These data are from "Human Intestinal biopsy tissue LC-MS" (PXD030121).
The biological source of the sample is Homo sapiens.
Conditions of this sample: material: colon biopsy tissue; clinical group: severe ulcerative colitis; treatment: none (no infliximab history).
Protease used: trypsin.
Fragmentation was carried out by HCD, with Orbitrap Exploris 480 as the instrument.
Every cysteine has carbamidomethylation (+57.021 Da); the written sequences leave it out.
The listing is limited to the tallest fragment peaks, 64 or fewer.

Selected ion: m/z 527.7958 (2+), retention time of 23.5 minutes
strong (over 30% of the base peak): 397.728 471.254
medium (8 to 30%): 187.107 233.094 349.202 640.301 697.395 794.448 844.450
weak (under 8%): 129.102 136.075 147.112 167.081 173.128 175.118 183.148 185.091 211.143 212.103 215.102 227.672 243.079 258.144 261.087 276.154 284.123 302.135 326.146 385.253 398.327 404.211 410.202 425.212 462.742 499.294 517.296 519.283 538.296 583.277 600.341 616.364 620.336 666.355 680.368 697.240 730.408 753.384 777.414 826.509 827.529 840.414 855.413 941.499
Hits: {"LPNNVLQEK": "99%"}
Mods: none
Theoretical neutral mass: 1053.5819 Da
Error: -4.6 ppm
Matched intensity: 29%
Protein: Afamin (AFM, P43652)
Neutral mass: 1053.577 Da
Fragment matches: 129.10 (y1-H2O), 147.11 (y1), 183.15 (a2), 211.14 (b2), 258.14 (y2-H2O), 276.15 (y2), 326.15 (PNN internal), 404.21 (y3), 425.21 (PNNV internal), 462.74 (y8-NH3 2+), 471.25 (y8 2+), 517.30 (y4), 519.28 (parent-NH3 2+), 538.30 (b5), 616.36 (y5), 666.36 (PNNVLQ internal), 730.41 (y6), 844.45 (y7), 941.50 (y8)